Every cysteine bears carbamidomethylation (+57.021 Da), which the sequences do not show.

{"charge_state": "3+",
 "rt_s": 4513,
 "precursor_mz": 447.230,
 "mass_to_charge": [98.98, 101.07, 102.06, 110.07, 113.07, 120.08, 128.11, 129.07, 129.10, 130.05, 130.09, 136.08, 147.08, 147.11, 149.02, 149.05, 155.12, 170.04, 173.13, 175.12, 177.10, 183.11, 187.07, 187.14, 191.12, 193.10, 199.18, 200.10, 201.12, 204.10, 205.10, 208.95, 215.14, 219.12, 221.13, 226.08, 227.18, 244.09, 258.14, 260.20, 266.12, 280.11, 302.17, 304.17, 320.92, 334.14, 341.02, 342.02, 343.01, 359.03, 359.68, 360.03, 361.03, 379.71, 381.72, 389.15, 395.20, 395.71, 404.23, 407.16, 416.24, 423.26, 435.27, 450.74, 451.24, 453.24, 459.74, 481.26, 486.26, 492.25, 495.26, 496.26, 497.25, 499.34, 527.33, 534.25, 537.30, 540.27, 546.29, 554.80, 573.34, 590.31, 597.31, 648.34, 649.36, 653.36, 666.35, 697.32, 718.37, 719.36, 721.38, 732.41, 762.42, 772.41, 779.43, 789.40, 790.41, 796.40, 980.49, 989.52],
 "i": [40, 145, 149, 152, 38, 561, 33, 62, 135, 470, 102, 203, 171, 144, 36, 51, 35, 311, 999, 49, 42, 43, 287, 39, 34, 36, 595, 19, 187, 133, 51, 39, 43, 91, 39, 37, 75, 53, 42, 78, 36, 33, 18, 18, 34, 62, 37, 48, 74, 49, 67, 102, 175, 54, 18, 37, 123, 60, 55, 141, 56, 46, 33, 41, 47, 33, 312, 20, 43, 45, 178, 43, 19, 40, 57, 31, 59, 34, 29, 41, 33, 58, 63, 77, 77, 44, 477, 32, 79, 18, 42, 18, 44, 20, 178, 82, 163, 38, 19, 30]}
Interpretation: SLTTHLHQAFGQ (almost certain, 99%)
Calculated mass: 1338.6680 Da
Explained intensity: 46%
Cleavages seen: 9 of 11
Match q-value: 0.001
Termini: one end was not made by the enzyme
Residues the ladder does not order: S1-L2, T4-H5
Peaks accounted for: [(173.13, "a2+"), (120.08, "immonium F"), (130.05, "y1-NH3+"), (459.74, "b8++"), (187.07, "y2-NH3+"), (201.12, "b2+"), (495.26, "b9++"), (147.08, "y1+"), (790.41, "b7+"), (110.07, "immonium H"), (101.07, "immonium Q"), (204.10, "y2+"), (597.31, "b11++"), (129.07, "y1-H2O+"), (334.14, "y3-NH3+"), (395.71, "b7++"), (205.10, "internal FG"), (451.24, "b8-H2O++ isotope"), (653.36, "b6+"), (215.14, "internal LT"), (486.26, "b9-H2O++"), (183.11, "b2-H2O+"), (177.10, "internal FG-CO"), (450.74, "b8-H2O++"), (187.14, "internal LT-CO"), (266.12, "internal HQ"), (540.27, "b5+"), (989.52, "b9+"), (772.41, "b7-H2O+"), (200.10, "internal QA"), (302.17, "b3+")]

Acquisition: The peptides result from digestion with trypsin.